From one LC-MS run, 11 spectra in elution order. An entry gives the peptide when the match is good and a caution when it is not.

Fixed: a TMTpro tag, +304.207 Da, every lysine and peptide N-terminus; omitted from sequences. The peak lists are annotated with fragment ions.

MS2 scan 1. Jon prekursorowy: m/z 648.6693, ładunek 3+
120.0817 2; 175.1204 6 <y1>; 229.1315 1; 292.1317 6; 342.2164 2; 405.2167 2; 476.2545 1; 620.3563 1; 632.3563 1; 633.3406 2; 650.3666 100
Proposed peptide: VATEQSTAEHQGPER
Reliability: 0.60
Observed mass: 1942.986 Da

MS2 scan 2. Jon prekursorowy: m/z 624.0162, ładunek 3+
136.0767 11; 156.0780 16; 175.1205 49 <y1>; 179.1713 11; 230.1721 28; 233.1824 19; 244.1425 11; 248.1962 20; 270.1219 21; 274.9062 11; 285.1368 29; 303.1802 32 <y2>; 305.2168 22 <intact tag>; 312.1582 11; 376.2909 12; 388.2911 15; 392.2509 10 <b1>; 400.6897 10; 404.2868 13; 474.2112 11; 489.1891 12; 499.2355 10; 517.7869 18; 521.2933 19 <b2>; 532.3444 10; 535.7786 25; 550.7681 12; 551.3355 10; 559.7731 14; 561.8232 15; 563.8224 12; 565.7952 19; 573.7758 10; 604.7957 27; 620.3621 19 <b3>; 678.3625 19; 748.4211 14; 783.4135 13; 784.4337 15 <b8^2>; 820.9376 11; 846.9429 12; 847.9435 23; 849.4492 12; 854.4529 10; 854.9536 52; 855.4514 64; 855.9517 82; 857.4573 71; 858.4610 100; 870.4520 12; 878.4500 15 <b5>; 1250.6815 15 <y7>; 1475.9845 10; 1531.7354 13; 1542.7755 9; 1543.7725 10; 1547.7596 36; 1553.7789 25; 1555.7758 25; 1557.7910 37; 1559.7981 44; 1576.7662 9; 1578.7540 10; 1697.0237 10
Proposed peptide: SEVEEQKEQR
Reliability: 0.90
Calculated mass: 1869.0089 Da
Explained intensity: 14%
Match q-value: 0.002
Protein: Mutated in colorectal cancers (Mcc, E9PWI3)
Observed mass: 1869.027 Da

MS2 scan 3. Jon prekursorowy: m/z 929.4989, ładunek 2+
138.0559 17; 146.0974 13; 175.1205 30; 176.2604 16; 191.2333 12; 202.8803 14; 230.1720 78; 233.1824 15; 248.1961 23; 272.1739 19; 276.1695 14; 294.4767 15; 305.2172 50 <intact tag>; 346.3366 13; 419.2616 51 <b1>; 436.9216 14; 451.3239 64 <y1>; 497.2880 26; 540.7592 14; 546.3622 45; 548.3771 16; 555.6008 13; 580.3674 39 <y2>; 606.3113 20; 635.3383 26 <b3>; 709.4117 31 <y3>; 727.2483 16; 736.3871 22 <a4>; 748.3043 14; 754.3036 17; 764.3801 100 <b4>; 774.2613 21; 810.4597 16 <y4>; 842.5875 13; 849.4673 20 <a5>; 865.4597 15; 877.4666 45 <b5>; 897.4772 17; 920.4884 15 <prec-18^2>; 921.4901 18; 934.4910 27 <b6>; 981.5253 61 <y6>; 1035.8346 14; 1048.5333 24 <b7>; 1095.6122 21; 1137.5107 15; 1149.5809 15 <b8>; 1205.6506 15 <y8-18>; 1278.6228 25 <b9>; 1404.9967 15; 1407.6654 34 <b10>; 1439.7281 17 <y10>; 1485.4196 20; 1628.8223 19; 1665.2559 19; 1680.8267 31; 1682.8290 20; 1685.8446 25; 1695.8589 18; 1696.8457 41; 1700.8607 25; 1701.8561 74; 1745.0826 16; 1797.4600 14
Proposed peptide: NSEELGNTEEK
Reliability: 0.99
Calculated mass: 1856.9613 Da
Explained intensity: 42%
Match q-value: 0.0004
Protein: Dual specificity calcium/calmodulin-dependent 3',5'-cyclic nucleotide phosphodiesterase 1A (Pde1a, Q61481)
Observed mass: 1856.983 Da

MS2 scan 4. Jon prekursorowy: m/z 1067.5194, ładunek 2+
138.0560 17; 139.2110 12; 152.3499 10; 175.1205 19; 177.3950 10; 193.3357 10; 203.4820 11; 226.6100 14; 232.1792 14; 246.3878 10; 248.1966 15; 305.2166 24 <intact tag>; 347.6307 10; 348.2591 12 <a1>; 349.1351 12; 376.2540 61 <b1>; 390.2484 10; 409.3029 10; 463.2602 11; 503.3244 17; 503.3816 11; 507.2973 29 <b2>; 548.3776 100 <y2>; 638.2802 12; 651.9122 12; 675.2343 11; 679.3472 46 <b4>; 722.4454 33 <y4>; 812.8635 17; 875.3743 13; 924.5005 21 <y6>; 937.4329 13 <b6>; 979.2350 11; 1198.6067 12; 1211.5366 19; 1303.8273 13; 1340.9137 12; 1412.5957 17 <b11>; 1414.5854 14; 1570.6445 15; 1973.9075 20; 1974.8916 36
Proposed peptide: AMGDEESGESDSSPK
Reliability: 0.99
Calculated mass: 2133.0029 Da
Explained intensity: 45%
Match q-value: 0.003
Protein: Disks large-associated protein 2 (Dlgap2, Q8BJ42)
Observed mass: 2133.024 Da

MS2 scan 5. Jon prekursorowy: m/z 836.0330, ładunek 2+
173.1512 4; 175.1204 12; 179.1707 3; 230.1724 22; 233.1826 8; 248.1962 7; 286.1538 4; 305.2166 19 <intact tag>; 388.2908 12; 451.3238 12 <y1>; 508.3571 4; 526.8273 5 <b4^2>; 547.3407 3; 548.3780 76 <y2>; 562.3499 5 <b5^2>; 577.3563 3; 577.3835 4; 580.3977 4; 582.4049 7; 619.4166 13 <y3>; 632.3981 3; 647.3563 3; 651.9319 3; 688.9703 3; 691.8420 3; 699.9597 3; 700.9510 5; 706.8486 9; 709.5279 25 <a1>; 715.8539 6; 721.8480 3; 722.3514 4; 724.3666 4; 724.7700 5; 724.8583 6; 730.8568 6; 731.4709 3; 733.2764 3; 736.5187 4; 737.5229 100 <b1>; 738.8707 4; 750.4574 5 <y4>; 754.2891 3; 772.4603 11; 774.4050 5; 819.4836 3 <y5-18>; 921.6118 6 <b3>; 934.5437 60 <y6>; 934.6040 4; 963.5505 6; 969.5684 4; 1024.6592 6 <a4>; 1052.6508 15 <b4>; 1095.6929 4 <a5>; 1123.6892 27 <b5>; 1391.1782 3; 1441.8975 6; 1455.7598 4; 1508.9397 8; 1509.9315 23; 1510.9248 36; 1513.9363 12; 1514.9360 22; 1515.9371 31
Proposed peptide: KPSMAPK
Reliability: 0.95
Calculated mass: 1670.0371 Da
Explained intensity: 52%
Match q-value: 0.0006
Protein: NADH dehydrogenase [ubiquinone] 1 alpha subcomplex assembly factor 4 (Ndufaf4, Q9D1H6)
Observed mass: 1670.051 Da

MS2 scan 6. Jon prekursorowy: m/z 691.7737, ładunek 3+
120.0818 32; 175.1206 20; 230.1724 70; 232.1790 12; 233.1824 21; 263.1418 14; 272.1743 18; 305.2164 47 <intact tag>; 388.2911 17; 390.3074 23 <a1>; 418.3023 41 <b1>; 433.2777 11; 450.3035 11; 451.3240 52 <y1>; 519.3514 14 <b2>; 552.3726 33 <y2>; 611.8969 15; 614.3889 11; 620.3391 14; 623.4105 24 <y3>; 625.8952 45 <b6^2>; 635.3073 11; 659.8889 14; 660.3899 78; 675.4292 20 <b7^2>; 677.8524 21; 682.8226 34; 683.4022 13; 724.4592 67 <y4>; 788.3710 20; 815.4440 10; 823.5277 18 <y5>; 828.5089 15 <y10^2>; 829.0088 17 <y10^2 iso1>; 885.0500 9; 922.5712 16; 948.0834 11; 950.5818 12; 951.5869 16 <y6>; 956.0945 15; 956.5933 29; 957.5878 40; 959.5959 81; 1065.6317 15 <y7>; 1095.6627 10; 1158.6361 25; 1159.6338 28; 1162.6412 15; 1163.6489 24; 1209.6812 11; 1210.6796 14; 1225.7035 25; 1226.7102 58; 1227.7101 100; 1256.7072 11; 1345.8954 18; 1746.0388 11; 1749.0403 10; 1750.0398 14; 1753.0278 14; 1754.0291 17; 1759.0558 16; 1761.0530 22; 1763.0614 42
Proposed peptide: ITGKNQVTATK
Reliability: 0.99
Calculated mass: 2072.2775 Da
Explained intensity: 28%
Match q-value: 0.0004
Protein: Dihydrolipoyl dehydrogenase, mitochondrial (Dld, O08749)
Observed mass: 2072.299 Da

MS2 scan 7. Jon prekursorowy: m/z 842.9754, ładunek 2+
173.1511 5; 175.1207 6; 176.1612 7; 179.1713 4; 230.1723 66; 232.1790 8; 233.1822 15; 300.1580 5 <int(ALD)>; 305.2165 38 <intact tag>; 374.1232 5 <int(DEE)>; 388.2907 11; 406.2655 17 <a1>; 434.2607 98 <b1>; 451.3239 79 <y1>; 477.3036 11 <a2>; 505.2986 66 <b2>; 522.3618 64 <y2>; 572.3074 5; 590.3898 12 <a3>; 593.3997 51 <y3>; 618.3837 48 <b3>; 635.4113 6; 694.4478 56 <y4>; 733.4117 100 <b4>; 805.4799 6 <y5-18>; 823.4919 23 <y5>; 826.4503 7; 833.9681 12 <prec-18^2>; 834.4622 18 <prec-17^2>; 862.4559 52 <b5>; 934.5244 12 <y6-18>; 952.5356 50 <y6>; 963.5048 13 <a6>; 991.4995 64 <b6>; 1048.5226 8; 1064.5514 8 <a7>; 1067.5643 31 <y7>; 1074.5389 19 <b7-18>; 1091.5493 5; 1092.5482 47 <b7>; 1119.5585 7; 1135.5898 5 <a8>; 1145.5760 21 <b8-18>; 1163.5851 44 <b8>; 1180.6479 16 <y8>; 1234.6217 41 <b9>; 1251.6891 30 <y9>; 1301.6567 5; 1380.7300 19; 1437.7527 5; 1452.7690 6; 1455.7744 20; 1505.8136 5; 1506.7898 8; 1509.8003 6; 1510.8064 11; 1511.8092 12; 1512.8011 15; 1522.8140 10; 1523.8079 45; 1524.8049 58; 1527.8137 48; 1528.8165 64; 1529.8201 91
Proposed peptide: EALDEETAAK
Reliability: 0.99
Calculated mass: 1683.9176 Da
Explained intensity: 66%
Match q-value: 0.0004
Protein: Rab GTPase-binding effector protein 2 (Rabep2, Q91WG2)
Observed mass: 1683.936 Da

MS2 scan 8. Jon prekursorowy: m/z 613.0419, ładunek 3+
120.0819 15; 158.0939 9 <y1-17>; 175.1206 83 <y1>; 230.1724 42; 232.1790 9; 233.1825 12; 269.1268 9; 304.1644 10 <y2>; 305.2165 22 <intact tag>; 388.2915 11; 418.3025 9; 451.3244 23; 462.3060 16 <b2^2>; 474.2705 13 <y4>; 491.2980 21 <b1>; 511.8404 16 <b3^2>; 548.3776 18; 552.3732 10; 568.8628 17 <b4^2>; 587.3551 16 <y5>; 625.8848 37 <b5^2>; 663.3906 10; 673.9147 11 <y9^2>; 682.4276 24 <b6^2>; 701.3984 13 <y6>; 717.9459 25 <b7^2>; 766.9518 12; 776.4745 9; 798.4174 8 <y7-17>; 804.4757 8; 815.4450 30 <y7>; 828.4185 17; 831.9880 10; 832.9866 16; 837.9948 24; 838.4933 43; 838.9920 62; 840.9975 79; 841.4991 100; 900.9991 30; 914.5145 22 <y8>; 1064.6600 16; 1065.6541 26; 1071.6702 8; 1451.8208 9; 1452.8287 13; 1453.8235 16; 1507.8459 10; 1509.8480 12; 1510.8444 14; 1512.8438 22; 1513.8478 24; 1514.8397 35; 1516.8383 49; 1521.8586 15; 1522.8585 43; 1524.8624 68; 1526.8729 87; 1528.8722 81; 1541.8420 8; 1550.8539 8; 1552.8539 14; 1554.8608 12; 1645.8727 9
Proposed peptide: WKVNNLAVER
Reliability: 0.99
Calculated mass: 1836.0867 Da
Explained intensity: 25%
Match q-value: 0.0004
Protein: BMP/retinoic acid-inducible neural-specific protein 3 (Brinp3, Q499E0)
Observed mass: 1836.104 Da

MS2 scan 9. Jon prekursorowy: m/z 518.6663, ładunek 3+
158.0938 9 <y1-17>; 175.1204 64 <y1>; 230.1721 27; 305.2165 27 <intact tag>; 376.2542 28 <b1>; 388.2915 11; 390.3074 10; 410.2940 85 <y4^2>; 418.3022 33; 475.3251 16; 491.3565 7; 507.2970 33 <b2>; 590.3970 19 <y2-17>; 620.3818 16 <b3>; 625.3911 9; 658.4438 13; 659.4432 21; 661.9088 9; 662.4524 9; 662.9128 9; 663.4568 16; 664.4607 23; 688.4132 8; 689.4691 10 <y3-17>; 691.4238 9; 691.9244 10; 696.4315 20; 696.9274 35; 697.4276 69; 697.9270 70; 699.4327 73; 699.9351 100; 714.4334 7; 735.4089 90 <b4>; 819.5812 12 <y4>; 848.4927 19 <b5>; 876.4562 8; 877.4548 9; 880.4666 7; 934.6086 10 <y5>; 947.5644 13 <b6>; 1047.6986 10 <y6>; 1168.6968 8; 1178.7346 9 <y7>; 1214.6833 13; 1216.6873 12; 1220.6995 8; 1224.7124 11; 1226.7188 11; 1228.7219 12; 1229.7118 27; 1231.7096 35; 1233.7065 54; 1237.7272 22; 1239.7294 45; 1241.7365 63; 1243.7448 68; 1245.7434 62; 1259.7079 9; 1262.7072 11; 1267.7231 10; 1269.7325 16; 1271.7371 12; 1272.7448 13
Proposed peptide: AMLDIVKR
Reliability: 0.99
Calculated mass: 1552.9620 Da
Explained intensity: 28%
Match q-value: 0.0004
Protein: Metabotropic glutamate receptor 1 (Grm1, P97772)
Observed mass: 1552.977 Da

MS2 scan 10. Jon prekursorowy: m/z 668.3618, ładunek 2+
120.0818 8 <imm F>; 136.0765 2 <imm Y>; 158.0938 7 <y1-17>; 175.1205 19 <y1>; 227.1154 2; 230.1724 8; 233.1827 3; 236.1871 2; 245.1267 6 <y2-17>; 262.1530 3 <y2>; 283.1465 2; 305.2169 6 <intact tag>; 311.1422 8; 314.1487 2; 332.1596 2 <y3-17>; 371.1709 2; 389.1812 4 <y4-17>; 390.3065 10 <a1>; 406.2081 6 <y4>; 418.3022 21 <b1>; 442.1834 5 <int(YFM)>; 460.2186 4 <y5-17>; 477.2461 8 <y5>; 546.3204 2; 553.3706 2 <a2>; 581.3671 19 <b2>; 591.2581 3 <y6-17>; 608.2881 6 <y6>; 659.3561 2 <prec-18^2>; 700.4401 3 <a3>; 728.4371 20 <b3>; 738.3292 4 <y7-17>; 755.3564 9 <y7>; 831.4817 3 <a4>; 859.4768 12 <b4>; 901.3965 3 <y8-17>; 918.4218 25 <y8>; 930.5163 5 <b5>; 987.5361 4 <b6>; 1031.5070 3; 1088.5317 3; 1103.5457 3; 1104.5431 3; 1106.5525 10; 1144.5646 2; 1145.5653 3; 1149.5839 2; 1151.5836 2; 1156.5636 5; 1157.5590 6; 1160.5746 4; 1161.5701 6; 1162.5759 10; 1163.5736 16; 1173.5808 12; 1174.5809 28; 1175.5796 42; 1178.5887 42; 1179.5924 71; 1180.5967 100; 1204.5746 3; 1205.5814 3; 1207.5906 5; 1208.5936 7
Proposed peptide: IYFMAGSSR
Reliability: 0.99
Calculated mass: 1334.6977 Da
Explained intensity: 36%
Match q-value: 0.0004
Protein: Endoplasmin (Hsp90b1, P08113)
Observed mass: 1334.709 Da

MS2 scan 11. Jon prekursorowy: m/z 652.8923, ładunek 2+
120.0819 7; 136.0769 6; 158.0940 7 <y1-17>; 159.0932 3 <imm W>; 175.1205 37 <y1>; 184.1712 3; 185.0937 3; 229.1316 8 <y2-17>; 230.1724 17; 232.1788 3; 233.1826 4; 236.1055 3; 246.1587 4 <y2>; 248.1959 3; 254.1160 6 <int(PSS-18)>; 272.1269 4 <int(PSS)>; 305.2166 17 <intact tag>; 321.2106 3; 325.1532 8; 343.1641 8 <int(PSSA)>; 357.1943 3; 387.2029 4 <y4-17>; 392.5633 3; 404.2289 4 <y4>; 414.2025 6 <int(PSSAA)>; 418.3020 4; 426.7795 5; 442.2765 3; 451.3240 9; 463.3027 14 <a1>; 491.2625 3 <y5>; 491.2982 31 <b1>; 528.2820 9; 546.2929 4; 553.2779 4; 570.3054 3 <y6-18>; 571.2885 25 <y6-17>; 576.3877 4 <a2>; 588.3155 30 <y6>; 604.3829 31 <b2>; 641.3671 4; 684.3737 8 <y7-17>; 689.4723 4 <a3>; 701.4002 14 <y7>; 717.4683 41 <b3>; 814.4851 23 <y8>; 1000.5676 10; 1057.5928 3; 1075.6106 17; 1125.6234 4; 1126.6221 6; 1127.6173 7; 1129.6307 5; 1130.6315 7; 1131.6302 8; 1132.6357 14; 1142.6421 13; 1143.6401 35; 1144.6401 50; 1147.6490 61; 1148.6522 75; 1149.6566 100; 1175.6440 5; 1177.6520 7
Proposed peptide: WILPSSAAR
Reliability: 0.99
Calculated mass: 1303.7573 Da
Explained intensity: 39%
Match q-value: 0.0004
Protein: Huntingtin (Htt, P42859)
Observed mass: 1303.770 Da

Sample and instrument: The sample is from Mus musculus. Experimental condition: run type: fraction series; material: neocortex; fraction: basic pH fraction 30. Digest: trypsin. Acquisition details: instrument Orbitrap Exploris 480, fragmentation HCD.